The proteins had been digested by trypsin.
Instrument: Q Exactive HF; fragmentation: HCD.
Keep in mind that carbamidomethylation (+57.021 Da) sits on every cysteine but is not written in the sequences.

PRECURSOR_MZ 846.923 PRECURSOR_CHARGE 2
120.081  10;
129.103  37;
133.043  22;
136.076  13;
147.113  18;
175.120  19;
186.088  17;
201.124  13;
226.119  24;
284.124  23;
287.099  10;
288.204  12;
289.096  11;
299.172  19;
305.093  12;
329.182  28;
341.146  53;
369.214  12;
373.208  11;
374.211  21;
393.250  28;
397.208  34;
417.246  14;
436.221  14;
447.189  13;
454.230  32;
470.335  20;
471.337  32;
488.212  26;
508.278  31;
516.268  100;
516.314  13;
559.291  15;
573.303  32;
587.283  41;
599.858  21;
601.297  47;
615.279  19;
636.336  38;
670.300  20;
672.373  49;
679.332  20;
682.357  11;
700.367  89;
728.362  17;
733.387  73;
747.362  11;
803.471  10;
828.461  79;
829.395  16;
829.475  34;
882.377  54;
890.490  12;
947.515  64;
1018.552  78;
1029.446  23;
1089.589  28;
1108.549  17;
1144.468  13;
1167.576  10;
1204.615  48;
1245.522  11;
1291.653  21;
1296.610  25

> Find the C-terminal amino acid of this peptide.
Arginine, written R.

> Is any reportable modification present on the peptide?
Yes: deamidation on N7.

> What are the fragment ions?
m/z 175.120: y1
m/z 288.204: y2
m/z 417.246: y3
m/z 516.314: y4
m/z 803.471: y7
m/z 890.490: y8
m/z 947.515: y9
m/z 1018.552: y10
m/z 1089.589: y11
m/z 1204.615: y12
m/z 1291.653: y13
m/z 201.124: b2

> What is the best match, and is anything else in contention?
ISGGSSN(+0.98)AAGSSTVVELR, almost certain, 99%